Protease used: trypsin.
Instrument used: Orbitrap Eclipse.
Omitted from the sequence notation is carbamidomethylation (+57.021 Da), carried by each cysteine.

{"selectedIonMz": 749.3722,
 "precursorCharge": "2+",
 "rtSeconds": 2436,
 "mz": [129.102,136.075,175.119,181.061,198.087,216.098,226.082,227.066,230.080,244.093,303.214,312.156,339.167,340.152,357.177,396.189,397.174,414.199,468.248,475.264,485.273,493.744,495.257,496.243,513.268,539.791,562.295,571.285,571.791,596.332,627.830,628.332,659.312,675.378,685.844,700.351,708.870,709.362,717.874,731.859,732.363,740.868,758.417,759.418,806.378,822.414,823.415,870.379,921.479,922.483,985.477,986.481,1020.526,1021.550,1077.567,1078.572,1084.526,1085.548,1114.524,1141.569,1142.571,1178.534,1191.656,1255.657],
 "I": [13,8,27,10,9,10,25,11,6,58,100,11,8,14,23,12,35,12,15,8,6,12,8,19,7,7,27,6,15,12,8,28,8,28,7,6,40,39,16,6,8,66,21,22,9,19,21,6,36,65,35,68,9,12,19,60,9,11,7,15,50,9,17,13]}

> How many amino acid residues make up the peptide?
A total of 13 residues.

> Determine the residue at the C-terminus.
The residue is arginine (R).

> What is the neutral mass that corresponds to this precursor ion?
1496.730 Da, where the mass equals 2 times (m/z − 1.00728).

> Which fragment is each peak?
136.075: immonium Y
175.119: y1
216.098: a2
226.082: b2-H2O
227.066: b2-NH3
244.093: b2
303.214: y2
339.167: b3-H2O
340.152: b3-NH3
357.177: b3
396.189: b4-H2O
397.174: b4-NH3
414.199: b4
475.264: y4
485.273: a5
495.257: b5-H2O
496.243: b5-NH3
513.268: b5
562.295: y5
571.285: y10²⁺
627.830: y11²⁺
675.378: y6
758.417: y7-CH4SO
822.414: y7
921.479: y8-CH4SO
985.477: y8
1077.567: y10-CH4SO
1141.569: y10

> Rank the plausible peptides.
QDIGVYM[Oxidation]LSGDKR 99%